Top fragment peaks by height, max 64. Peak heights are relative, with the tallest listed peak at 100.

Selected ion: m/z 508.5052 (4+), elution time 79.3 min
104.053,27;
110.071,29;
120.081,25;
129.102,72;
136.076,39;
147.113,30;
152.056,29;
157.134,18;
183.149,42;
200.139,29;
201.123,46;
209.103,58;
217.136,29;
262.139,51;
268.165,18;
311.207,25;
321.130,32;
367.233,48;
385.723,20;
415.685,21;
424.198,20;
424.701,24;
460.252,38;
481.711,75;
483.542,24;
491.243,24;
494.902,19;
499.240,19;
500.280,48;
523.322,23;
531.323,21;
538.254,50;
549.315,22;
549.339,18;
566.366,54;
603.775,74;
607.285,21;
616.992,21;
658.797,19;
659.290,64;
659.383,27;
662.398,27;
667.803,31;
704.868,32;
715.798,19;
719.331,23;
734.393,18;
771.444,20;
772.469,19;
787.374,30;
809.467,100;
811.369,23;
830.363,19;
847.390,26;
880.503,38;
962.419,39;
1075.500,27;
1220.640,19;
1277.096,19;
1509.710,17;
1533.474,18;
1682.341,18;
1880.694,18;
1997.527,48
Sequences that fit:
* AKPIGVMQMLDQGERDDK - 99%
Elemental formula: C84H143N25O29S2
Mass error: -0.4 ppm
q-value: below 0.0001
Protein match: Soluble inorganic pyrophosphatase 2 (ppa2, Q949J1)
Protein positions: 96-113
Taxon: Chlamydomonas reinhardtii
Observed mass: 2029.992 Da
Fragment matches:
104.053,27 M immonium;
110.071,29 ?;
120.081,25 ?;
129.102,72 y(1)-H2O;
136.076,39 ?;
147.113,30 y(1);
152.056,29 ?;
157.134,18 ?;
183.149,42 ?;
200.139,29 b(2);
201.123,46 ?;
209.103,58 ?;
217.136,29 ?;
262.139,51 y(2);
268.165,18 internal PIG;
311.207,25 ?;
321.130,32 ?;
367.233,48 internal PIGV;
385.723,20 ?;
415.685,21 y(7)-NH3++;
424.198,20 y(7)++;
424.701,24 ?;
460.252,38 ?;
481.711,75 y(8)++;
483.542,24 ?;
491.243,24 ?;
494.902,19 ?;
499.240,19 ?;
500.280,48 ?;
523.322,23 ?;
531.323,21 ?;
538.254,50 y(9)++;
549.315,22 ?;
549.339,18 b(6)-NH3;
566.366,54 b(6);
603.775,74 y(10)++;
607.285,21 ?;
616.992,21 ?;
658.797,19 y(11)-H2O++;
659.290,64 y(11)-NH3++;
659.383,27 ?;
662.398,27 ?;
667.803,31 y(11)++;
704.868,32 ?;
715.798,19 ?;
719.331,23 y(6);
734.393,18 ?;
771.444,20 ?;
772.469,19 ?;
787.374,30 ?;
809.467,100 ?;
811.369,23 y(14)++;
830.363,19 y(7)-NH3;
847.390,26 y(7);
880.503,38 ?;
962.419,39 y(8);
1075.500,27 y(9);
1220.640,19 ?;
1277.096,19 ?;
1509.710,17 ?;
1533.474,18 ?;
1682.341,18 ?;
1880.694,18 ?;
1997.527,48 ?

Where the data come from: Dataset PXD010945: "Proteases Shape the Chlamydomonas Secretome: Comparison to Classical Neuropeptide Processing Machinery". Source organism: Chlamydomonas reinhardtii. Experimental condition: material: soluble secretome of mating gametes; extract: SDS-PAGE gel slice, tryptic digest. Protein cleavage by trypsin. Instrument | Orbitrap Fusion.